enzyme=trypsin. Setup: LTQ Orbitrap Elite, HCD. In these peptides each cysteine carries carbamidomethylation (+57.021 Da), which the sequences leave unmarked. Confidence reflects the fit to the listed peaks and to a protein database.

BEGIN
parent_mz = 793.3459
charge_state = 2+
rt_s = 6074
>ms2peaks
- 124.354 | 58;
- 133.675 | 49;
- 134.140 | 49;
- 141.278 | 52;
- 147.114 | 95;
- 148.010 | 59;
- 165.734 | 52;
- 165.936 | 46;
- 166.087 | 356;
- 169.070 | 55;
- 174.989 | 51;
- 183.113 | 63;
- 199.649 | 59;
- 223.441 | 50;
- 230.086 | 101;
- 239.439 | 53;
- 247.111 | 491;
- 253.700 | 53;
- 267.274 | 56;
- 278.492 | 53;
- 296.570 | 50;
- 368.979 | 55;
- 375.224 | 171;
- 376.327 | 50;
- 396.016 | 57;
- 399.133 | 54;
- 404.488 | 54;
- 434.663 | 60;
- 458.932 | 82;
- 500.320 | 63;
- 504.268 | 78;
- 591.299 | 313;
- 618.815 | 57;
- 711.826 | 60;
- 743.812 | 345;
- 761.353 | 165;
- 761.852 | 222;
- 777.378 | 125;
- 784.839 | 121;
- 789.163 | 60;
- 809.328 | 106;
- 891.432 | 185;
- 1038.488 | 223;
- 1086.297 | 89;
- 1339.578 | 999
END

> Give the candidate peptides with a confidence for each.
VM[Oxidation]GDEFNWSEK[Succinyl]K, 95%

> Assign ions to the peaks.
1339.578 → y10
247.111 → b2
743.812 → y11²⁺
591.299 → y4
1038.488 → y7
891.432 → y6
375.224 → y2
777.378 → y5
784.839 → prec-NH3²⁺
147.114 → y1
504.268 → y3
183.113 → b2-CH4SO

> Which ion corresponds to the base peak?
The ion y10 gives the peak at m/z 1339.578; it corresponds to the last 10 residues (GDEFNWSEKK), charge 1+.

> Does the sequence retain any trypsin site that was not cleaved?
None.

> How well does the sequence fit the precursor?
The expected m/z is 793.3456, making the error +0.4 ppm.

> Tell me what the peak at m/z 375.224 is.
The annotation at m/z 375.224 is y2, which stands for the last 2 residues (KK), charge 1+.